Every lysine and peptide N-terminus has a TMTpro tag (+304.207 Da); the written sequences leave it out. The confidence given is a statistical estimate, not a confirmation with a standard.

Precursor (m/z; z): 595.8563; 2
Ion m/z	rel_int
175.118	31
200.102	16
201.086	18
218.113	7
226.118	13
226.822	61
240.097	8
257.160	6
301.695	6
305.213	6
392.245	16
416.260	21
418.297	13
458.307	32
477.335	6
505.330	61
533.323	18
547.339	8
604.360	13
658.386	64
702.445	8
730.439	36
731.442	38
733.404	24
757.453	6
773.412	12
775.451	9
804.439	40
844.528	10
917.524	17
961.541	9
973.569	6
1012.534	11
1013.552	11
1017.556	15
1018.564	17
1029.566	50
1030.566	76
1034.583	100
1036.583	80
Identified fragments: y1 (175.118); y2-17 (257.160); intact tag (305.213); b1 (418.297); y4 (458.307); a2 (505.330); b2 (533.323); b3 (604.360); y6 (658.386); b4 (733.404); y7 (773.412); b5 (804.439); b6 (917.524)
Interpretation: IDAEALVR
P(correct): 99%
PTMs: only the fixed ones
Error: -0.9 ppm
Matched intensity: 34%
Backbone bonds with an ion: 7 of 7
Protein match: Uncharacterized protein (Bd2293, Q6MKT9)
Protein positions: 19-26
Neutral mass: 1189.698 Da
Residues the ladder does not order: none

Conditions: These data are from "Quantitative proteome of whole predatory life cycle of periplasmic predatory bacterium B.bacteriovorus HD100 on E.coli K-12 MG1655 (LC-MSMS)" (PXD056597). The sample is from Bdellovibrio bacteriovorus HD100. Peptides were produced with trypsin as the protease. The instrument was Orbitrap Fusion Lumos.